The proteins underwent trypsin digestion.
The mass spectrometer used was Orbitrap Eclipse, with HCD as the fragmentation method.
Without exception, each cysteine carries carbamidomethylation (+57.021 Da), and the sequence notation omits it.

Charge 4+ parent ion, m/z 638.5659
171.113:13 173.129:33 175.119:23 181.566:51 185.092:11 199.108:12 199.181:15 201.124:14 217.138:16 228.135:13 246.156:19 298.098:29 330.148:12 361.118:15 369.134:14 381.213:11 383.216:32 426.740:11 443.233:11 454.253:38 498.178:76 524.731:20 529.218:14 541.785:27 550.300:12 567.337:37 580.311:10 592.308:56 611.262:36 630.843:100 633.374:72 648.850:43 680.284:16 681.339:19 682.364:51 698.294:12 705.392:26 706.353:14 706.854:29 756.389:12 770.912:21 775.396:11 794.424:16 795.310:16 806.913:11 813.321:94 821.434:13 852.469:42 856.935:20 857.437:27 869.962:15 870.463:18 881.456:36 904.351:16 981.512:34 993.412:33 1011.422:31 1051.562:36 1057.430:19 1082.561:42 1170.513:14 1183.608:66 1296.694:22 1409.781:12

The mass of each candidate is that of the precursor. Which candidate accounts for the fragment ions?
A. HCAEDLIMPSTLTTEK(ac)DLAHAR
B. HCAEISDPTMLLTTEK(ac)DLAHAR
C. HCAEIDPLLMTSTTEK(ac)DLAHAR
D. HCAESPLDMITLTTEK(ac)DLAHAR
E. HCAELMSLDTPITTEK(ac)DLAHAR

Final answer: B, HCAEISDPTMLLTTEK(ac)DLAHAR.

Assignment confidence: 0.99
Identified fragments:
171.113: internal PT-CO
173.129: internal IS-CO
175.119: y1
199.108: internal PT
201.124: internal IS
246.156: y2
298.098: b2
330.148: internal PTM
361.118: internal CAE
369.134: b3
383.216: y3
426.740: y7²⁺
443.233: internal PTML
454.253: y4
498.178: b4
541.785: y9²⁺
567.337: y5
580.311: y15³⁺
592.308: y10²⁺
611.262: b5
648.850: y11²⁺
680.284: b6-H2O
682.364: y6
698.294: b6
705.392: y12²⁺
770.912: y13²⁺
795.310: b7-H2O
813.321: b7
821.434: y14²⁺
852.469: y7
869.962: y15²⁺
870.463: y15²⁺ M+1
981.512: y8
993.412: b9-H2O
1011.422: b9
1082.561: y9
1183.608: y10
1296.694: y11
1409.781: y12